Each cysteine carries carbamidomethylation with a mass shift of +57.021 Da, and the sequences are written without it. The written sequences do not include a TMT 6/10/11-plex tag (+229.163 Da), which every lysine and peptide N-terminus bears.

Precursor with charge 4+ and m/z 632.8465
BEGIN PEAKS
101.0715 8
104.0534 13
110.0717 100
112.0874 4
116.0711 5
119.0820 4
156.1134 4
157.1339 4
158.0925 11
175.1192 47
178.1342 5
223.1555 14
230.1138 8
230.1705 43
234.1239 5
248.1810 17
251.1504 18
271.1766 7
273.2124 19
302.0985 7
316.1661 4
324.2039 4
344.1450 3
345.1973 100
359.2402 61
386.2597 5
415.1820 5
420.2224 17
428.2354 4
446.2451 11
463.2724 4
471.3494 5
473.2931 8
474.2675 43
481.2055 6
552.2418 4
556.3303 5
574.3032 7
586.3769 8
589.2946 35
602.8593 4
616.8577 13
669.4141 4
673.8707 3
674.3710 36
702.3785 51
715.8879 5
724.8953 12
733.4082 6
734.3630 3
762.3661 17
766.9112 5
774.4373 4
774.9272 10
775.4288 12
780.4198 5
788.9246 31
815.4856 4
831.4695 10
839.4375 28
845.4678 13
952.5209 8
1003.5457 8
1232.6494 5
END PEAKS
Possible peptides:
1. N(deam)TQGMLKDTQLHLDDALR	near certain
Mods: deamidation on N1
Molecular formula: C102[13C]8H184N28[15N]2O35S
Calculated mass: 2527.3470 Da
Error: +3.9 ppm
Backbone bonds with an ion: 14 of 17
Protein match: Myosin-4 (Myh4, Q5SX39)
Position in protein: 1649-1666
Neutral mass: 2527.357 Da
Peak assignments: 175.12: y1 | 359.24: y3 | 474.27: y4 | 589.29: y5 | 702.38: y6 | 839.44: y7 | 420.22: y7++ | 952.52: y8 | 345.20: b1 | 446.25: b2 | 574.30: b3 | 762.37: b5 | 616.86: b7++ | 674.37: b8++ | 724.90: b9++ | 788.92: b10++ | 845.47: b11++ | 158.09: y1-NH3 | 271.18: y2-NH3 | 428.24: b2-H2O | 715.89: b9-H2O++ | 223.16: LH-CO internal | 230.11: TQ internal | 251.15: LH internal | 302.10: DDA internal | 344.15: LDD internal | 415.18: LDDA internal | 471.35: LK internal | 473.29: KD internal | 481.21: HLDD internal | 586.38: LKD internal | 101.07: Imm-Q | 104.05: Imm-M | 110.07: Imm-H | 112.09: Imm-R-NH3 | 230.17: intact tag

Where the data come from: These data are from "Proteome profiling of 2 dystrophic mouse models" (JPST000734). The specimen is from Mus musculus. Experimental condition: strain: C57BL/6 background; material: tibialis anterior muscle; health: mixed: healthy and Duchenne muscular dystrophy models; time: 16 weeks of age; multiplexed genotypes: wild type, mdx, mdx52 (3 mice each); fraction: IEF fraction 36. Digestion was done with trypsin. Acquisition: HCD on Q Exactive.